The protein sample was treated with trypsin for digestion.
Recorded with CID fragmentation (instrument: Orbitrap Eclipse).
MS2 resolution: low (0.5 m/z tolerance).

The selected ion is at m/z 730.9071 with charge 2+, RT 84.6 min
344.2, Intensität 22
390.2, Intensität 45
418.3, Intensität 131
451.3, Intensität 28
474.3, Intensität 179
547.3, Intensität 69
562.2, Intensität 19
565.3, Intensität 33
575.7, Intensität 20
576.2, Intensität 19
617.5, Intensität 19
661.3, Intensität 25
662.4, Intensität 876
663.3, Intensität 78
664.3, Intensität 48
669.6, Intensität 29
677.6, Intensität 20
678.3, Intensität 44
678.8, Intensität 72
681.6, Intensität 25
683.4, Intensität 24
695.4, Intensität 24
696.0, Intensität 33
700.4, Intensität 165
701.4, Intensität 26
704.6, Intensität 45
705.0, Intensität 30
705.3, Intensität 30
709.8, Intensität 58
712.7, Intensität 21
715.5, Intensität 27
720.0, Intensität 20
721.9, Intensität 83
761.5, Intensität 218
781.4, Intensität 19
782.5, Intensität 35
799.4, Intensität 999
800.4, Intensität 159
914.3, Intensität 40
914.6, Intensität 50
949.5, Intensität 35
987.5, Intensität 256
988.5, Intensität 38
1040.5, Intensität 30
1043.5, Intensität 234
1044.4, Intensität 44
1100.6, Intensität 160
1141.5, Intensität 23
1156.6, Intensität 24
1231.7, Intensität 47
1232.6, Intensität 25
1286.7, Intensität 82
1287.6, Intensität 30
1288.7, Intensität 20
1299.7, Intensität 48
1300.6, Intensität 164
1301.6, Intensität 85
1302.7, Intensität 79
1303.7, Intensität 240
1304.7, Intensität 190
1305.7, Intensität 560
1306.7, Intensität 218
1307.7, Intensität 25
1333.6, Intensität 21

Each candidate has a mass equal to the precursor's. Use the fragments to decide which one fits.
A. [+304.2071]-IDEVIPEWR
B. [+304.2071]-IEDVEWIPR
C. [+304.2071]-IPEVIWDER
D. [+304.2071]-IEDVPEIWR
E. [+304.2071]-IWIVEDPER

Chosen: D ([+304.2071]-IEDVPEIWR).

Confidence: 0.99
Annotation: {"344.2": "y2-NH3", "390.2": "a1", "418.3": "b1", "474.3": "y3", "547.3": "b2", "662.4": "b3", "663.3": "b3 13C", "700.4": "y5", "701.4": "y5 13C", "721.9": "p-H2O²⁺", "761.5": "b4", "781.4": "y6-H2O", "799.4": "y6", "800.4": "y6 13C", "987.5": "b6", "988.5": "b6 13C", "1043.5": "y8", "1044.4": "y8 13C", "1100.6": "b7", "1286.7": "b8", "1287.6": "b8 13C"}